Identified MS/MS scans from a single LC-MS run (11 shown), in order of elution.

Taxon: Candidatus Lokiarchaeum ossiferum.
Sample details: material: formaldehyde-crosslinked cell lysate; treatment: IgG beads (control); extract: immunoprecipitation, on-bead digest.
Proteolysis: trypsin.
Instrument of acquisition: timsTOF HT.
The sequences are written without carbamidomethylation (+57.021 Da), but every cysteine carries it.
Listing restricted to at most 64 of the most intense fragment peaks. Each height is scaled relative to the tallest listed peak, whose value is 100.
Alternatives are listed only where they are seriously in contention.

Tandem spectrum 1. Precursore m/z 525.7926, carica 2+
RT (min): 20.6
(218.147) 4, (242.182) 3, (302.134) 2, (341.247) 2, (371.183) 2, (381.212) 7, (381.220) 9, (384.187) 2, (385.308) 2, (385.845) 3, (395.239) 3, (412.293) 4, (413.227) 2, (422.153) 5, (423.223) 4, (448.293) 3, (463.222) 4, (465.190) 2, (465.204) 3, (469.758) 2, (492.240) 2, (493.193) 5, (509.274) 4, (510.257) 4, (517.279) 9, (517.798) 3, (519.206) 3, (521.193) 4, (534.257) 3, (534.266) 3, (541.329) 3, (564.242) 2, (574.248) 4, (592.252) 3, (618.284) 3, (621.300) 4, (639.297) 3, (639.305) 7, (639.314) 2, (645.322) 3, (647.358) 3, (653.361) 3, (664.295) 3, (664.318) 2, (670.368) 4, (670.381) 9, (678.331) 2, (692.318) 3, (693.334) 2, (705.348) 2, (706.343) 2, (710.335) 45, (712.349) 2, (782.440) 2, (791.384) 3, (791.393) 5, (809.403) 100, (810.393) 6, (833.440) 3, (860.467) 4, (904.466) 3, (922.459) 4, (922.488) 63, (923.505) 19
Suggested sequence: KIVAEEYAK
Confidence in the match: firm
Next best: none
Chemical formula: C48H79N11O15
Monoisotopic mass: 1049.5757 Da
Protein: NADPH dehydrogenase (NEF87_004721, A0ABY6I0U1)
Order not fixed by the main ion series: none
Interpreted peaks: 218.147: y2 | 242.182: b2 | 381.212: y3 | 412.293: b4 | 422.153: EEY internal | 492.240: y4-H2O | 493.193: AEEY internal | 510.257: y4 | 517.279: prec-NH3++ | 541.329: b5 | 621.300: y5-H2O | 639.297: y5 | 653.361: b6-NH3 | 670.381: b6 | 692.318: y6-H2O | 710.335: y6 | 791.393: y7-H2O | 809.403: y7 | 833.440: b7 | 904.466: b8 | 922.488: y8

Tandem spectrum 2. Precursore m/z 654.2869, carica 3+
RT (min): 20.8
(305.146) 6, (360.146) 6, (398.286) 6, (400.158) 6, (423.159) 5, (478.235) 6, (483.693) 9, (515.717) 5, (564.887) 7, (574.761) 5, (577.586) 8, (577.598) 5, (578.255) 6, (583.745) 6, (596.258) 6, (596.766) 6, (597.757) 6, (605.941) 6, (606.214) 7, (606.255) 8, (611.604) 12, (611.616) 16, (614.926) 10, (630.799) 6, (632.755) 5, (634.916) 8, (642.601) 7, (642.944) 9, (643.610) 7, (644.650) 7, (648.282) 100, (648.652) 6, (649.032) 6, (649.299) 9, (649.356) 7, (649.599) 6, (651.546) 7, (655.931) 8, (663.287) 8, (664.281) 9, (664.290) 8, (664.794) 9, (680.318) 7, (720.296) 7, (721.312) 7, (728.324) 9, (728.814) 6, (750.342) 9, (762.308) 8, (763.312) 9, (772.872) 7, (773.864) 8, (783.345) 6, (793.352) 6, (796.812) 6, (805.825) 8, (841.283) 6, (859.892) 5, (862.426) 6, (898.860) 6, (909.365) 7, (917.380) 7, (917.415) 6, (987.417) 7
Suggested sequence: ETFQQHDTSHNSESWK
Confidence in the match: good
Next best: none
Chemical formula: C83H117N25O31
Monoisotopic mass: 1959.8347 Da
Protein: 50S ribosomal protein L15e (NEF87_002827, A0ABY6HUK7)
Order not fixed by the main ion series: E1-T2, F3-Q4, H6-T8, S9-H10, S12-K16
Interpreted peaks: 577.586: y14+++ | 606.255: b10++ | 648.282: prec-H2O+++ | 663.287: b11++ | 664.290: y11++ | 664.794: y11++ isotope | 728.324: y12++ | 750.342: y6 | 762.308: b13-H2O++ | 783.345: y13-H2O++ | 805.825: b14-H2O++ | 898.860: b15-H2O++ | 987.417: b8

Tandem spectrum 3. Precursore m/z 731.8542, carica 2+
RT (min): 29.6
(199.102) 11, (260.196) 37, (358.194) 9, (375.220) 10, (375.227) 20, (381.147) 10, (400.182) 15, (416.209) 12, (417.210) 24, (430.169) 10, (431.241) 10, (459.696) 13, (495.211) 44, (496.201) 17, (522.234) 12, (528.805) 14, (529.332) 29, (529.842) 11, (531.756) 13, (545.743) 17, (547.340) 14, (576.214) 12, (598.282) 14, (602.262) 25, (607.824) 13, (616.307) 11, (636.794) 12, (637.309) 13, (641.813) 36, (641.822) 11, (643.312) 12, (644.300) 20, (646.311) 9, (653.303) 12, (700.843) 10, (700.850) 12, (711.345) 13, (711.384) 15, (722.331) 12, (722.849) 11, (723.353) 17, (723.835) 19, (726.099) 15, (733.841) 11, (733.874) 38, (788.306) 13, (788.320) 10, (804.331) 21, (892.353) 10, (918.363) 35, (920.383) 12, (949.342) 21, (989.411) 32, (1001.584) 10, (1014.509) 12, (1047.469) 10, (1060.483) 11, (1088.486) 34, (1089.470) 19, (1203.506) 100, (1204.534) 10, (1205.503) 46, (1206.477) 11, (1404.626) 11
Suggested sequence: RVCPMCNAVDIK
Confidence in the match: firm
Next best: none
Chemical formula: C59H103N19O18S3
Monoisotopic mass: 1461.6891 Da
Protein: Chromosome partition protein Smc (NEF87_004941, A0ABY6HYP9)
Order not fixed by the main ion series: R1-C3, P4-M5, I11-K12
Interpreted peaks: 260.196: y2 | 358.194: y3-NH3 | 375.227: y3 | 400.182: NAVD internal | 416.209: b3 | 459.696: b7++ | 495.211: b8++ | 602.262: b10++ | 616.307: a5 | 644.300: b5 | 722.849: prec-H2O++ | 723.353: prec-NH3++ | 804.331: b6 | 918.363: b7 | 989.411: b8 | 1060.483: a9 | 1088.486: b9 | 1203.506: b10

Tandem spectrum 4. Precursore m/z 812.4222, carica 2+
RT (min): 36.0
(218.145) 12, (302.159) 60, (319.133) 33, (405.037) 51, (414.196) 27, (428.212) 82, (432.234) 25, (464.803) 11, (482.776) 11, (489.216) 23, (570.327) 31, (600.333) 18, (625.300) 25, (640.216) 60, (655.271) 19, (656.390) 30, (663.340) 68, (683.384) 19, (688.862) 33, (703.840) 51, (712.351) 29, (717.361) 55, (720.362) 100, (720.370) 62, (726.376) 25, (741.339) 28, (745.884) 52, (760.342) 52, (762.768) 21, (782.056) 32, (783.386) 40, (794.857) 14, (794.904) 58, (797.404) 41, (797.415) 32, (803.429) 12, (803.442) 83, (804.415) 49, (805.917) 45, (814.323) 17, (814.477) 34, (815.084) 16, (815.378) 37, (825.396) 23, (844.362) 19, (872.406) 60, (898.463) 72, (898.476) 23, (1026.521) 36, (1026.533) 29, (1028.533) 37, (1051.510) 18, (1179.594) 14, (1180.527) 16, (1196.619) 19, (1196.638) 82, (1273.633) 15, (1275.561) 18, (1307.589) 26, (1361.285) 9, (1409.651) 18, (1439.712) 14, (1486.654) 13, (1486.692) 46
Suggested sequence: AINEGLQTDIDHAVK
Confidence in the match: good
Next best: none
Chemical formula: C69H114N20O25
Monoisotopic mass: 1622.8264 Da
Protein: 3-hydroxypropionyl-coenzyme A dehydratase (NEF87_002967, A0ABY6HT37)
Order not fixed by the main ion series: A1-I2, G5-L6, D9-K15
Interpreted peaks: 414.196: INEG internal | 428.212: b4 | 663.340: y12++ | 720.362: y13++ | 726.376: b7 | 797.415: y7 | 898.463: y8 | 1026.521: y9 | 1179.594: y11-NH3 | 1196.619: y11 | 1439.712: y13

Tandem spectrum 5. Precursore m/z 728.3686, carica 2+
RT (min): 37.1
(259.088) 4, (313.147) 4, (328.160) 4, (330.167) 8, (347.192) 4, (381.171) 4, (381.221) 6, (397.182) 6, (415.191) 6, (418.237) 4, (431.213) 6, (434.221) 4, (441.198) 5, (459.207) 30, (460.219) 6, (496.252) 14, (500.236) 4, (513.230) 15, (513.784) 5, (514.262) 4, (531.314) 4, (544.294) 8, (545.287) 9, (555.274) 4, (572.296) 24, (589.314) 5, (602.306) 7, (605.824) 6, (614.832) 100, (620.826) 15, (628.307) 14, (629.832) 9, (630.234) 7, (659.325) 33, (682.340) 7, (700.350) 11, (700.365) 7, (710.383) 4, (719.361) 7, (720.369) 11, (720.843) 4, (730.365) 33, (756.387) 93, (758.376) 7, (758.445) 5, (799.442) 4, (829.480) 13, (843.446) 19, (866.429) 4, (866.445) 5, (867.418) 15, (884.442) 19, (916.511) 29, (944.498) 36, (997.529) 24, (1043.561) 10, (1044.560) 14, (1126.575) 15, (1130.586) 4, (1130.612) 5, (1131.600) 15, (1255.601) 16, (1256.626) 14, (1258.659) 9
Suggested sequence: TVEELQPMFHPK
Confidence in the match: firm
Next best: none
Chemical formula: C66H102N16O19S
Monoisotopic mass: 1454.7228 Da
Protein: Acetate--CoA ligase [ADP-forming] I (NEF87_001703, A0ABY6HPG9)
Order not fixed by the main ion series: T1-V2, M8-F9, H10-K12
Interpreted peaks: 330.167: b3 | 381.221: y3 | 431.213: a4 | 434.221: y7-NH3++ | 441.198: b4-H2O | 459.207: b4 | 500.236: EELQ internal | 513.230: PMFH internal | 544.294: a5 | 555.274: y9-NH3++ | 572.296: b5 | 628.307: y10++ | 659.325: y5 | 682.340: b6-H2O | 700.350: b6 | 719.361: prec-H2O++ | 756.387: y6 | 867.418: y7-NH3 | 884.442: y7 | 997.529: y8 | 1126.575: y9 | 1255.601: y10

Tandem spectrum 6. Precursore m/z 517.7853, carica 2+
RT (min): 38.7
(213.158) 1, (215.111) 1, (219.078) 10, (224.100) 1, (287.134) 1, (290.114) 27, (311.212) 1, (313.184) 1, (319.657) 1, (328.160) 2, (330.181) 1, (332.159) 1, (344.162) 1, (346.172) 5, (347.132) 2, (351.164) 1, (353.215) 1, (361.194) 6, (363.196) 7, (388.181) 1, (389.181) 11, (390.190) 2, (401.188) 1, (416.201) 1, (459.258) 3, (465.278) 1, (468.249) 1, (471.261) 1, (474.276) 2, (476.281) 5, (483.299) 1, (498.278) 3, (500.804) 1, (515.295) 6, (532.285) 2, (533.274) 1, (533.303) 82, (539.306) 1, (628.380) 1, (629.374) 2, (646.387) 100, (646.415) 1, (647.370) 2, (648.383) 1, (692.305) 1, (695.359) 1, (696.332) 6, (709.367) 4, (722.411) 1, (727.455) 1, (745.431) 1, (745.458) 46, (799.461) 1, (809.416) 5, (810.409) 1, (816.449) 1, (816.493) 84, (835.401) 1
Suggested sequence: SMAVIGLSTR
Confidence in the match: firm
Next best: none
Chemical formula: C43H79N13O14S
Monoisotopic mass: 1033.5590 Da
Protein: Acetate--CoA ligase [ADP-forming] II subunit alpha (NEF87_004163, A0ABY6HWH2)
Order not fixed by the main ion series: S8-R10
Interpreted peaks: 213.158: VI internal | 219.078: b2 | 290.114: b3 | 346.172: y3-NH3 | 363.196: y3 | 389.181: b4 | 459.258: y4-NH3 | 474.276: y9++ | 476.281: y4 | 515.295: y5-H2O | 533.303: y5 | 628.380: y6-H2O | 646.387: y6 | 727.455: y7-H2O | 745.458: y7 | 799.461: y8-NH3 | 816.493: y8

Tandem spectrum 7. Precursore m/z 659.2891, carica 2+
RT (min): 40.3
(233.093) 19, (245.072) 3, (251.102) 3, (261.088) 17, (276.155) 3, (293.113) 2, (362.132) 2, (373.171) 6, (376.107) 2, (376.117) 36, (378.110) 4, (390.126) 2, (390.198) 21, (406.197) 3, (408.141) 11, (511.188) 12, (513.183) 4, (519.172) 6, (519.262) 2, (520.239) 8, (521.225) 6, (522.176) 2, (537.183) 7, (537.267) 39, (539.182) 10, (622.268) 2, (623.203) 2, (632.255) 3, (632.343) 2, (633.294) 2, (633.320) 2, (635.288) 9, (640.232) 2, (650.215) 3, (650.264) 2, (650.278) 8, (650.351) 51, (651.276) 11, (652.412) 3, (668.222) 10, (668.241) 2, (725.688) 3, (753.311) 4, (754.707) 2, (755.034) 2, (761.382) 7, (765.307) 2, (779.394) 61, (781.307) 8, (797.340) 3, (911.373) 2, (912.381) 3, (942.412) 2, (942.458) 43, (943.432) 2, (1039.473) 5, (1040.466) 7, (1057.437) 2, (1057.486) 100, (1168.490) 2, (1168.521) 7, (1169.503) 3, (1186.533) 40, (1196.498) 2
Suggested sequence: MEDYELFNEK
Confidence in the match: firm
Next best: none
Chemical formula: C58H84N12O21S
Monoisotopic mass: 1316.5595 Da
Protein: ATP citrate synthase (NEF87_000072, A0ABY6HJT3)
Order not fixed by the main ion series: E9-K10
Interpreted peaks: 233.093: a2 | 261.088: b2 | 276.155: y2 | 293.113: YE internal | 373.171: y3-NH3 | 376.117: b3 | 390.198: y3 | 406.197: YEL internal | 408.141: EDY internal | 511.188: a4 | 519.262: y4-H2O | 520.239: y4-NH3 | 521.225: DYEL internal | 537.183: EDYE internal | 537.267: y4 | 539.182: b4 | 632.343: y5-H2O | 633.320: y5-NH3 | 640.232: a5 | 650.215: b5-H2O | 650.278: prec-H2O++ | 650.351: y5 | 668.222: b5 | 753.311: a6 | 761.382: y6-H2O | 779.394: y6 | 781.307: b6 | 942.458: y7 | 1039.473: y8-H2O | 1040.466: y8-NH3 | 1057.486: y8 | 1168.521: y9-H2O | 1169.503: y9-NH3 | 1186.533: y9

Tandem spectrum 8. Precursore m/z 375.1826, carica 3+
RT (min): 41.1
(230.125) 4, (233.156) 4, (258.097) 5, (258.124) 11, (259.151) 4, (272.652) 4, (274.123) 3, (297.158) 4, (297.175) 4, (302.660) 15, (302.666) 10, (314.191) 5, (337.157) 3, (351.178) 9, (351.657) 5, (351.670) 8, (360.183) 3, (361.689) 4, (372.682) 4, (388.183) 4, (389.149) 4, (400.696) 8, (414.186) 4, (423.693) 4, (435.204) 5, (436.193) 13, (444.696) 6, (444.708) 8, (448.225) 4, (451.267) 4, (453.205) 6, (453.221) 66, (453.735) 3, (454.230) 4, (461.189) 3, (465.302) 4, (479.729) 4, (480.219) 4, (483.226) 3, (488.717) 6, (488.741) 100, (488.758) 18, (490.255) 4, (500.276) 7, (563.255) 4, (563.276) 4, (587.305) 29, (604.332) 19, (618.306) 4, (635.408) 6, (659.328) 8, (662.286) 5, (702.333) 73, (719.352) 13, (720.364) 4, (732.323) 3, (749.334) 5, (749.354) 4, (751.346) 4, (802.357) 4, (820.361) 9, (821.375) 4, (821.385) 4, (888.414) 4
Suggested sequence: FAWDSWRR
Confidence in the match: firm
Next best: none
Chemical formula: C53H70N16O12
Monoisotopic mass: 1122.5359 Da
Protein: pyruvate, phosphate dikinase (NEF87_001511, A0ABY6HRP1)
Order not fixed by the main ion series: W6-R8
Interpreted peaks: 258.124: AW internal | 259.151: y3++ | 302.666: y4++ | 314.191: y2-NH3 | 351.178: y5-H2O++ | 351.670: y5-NH3++ | 360.183: y5++ | 444.708: y6-NH3++ | 453.221: y6++ | 479.729: y7-H2O++ | 480.219: y7-NH3++ | 488.741: y7++ | 500.276: y3-NH3 | 587.305: y4-NH3 | 604.332: y4 | 702.333: y5-NH3 | 719.352: y5 | 888.414: y6-NH3

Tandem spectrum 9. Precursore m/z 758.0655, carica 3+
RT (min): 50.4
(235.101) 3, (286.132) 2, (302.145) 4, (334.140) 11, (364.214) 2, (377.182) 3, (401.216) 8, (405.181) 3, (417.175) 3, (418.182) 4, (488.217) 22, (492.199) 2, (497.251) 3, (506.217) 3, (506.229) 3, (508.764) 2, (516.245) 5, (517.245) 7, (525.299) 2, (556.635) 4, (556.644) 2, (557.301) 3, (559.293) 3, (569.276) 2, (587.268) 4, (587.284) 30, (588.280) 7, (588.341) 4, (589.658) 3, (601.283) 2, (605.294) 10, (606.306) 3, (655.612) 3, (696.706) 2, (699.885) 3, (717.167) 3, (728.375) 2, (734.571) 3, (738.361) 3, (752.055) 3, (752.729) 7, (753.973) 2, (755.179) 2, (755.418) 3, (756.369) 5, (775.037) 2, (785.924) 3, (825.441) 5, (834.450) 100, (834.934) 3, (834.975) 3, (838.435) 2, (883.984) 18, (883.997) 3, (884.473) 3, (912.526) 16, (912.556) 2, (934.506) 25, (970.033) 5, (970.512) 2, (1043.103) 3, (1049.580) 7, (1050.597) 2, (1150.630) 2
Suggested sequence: ADFATVPATTFTHPNIGSVGLR
Confidence in the match: good
Next best: none
Chemical formula: C102H158N28O31
Monoisotopic mass: 2271.1648 Da
Protein: Dihydrolipoyl dehydrogenase (NEF87_001197, A0ABY6HN38)
Order not fixed by the main ion series: A1-F3, A8-T9, T10-F11, P14-I16, G17-R22
Interpreted peaks: 334.140: b3 | 377.182: a4 | 405.181: b4 | 488.217: b5-H2O | 506.229: b5 | 525.299: y10++ | 587.284: b6-H2O | 588.341: y6 | 605.294: b6 | 699.885: y13++ | 752.055: prec-H2O+++ | 785.924: y15++ | 825.441: y16-H2O++ | 834.450: y16++ | 883.984: y17++ | 912.526: y9 | 934.506: y18++ | 970.033: y19++ | 1049.580: y10 | 1150.630: y11

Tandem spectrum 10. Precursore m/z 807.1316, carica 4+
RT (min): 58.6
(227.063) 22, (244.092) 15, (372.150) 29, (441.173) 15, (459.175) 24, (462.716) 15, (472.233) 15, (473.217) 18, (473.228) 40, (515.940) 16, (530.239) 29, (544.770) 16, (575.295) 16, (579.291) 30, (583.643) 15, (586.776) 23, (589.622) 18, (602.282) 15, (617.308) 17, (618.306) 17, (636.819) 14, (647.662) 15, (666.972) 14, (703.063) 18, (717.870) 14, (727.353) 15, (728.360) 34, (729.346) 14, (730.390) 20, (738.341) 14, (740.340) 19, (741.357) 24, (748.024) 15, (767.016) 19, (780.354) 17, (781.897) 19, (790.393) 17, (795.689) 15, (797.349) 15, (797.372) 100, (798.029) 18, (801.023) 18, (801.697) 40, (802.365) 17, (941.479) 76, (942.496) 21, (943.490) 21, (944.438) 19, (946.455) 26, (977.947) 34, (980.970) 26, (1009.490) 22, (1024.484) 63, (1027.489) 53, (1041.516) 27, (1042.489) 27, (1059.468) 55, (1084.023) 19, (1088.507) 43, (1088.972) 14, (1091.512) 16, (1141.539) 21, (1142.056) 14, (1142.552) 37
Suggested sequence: GATDREVVDLTNAMAHSGEVLDFGSEVYDK
Confidence in the match: good
Next best: none
Chemical formula: C137H213N37O51S
Monoisotopic mass: 3224.4932 Da
Protein: AMP phosphorylase (NEF87_004614, A0ABY6I0V2)
Order not fixed by the main ion series: G1-V7, V8-D9, L10-T11, N12-E19, S25-K30
Interpreted peaks: 472.233: b9++ | 530.239: y9++ | 579.291: b11++ | 586.776: y10++ | 728.360: b14-H2O++ | 729.346: b7 | 740.340: y6 | 780.354: y7-NH3 | 797.372: y7 | 944.438: y8 | 977.947: b19++ | 1027.489: b20++ | 1059.468: y9 | 1084.023: b21++ | 1141.539: b22++ | 1142.056: y21++

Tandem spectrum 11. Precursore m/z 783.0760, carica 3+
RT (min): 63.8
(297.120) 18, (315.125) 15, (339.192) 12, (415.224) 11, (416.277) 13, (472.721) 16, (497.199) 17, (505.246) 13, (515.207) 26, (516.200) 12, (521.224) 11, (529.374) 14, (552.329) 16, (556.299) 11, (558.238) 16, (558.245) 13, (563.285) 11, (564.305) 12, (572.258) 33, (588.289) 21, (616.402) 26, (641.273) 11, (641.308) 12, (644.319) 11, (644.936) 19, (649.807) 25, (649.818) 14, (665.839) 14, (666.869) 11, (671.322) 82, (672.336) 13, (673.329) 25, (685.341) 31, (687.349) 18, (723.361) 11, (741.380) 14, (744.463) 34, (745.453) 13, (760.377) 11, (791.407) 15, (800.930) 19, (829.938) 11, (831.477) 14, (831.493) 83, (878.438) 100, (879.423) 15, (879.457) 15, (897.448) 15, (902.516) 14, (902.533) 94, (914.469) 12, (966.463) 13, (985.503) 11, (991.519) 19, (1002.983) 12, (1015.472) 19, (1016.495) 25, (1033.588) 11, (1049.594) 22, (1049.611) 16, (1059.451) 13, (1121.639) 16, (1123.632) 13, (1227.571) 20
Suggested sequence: VDDLDLIEANEAFASQSLAVVK
Confidence in the match: good
Next best: none
Chemical formula: C103H167N25O37
Monoisotopic mass: 2346.1955 Da
Protein: 3-ketoacyl-CoA thiolase (NEF87_002392, A0ABY6HTA3)
Order not fixed by the main ion series: V1-D5, I7-E11, L18-K22
Interpreted peaks: 529.374: y5 | 558.238: b5 | 616.402: y6 | 671.322: b6 | 744.463: y7 | 829.938: y16-H2O++ | 831.493: y8 | 902.533: y9 | 966.463: b9-H2O | 1049.594: y10 | 1227.571: b11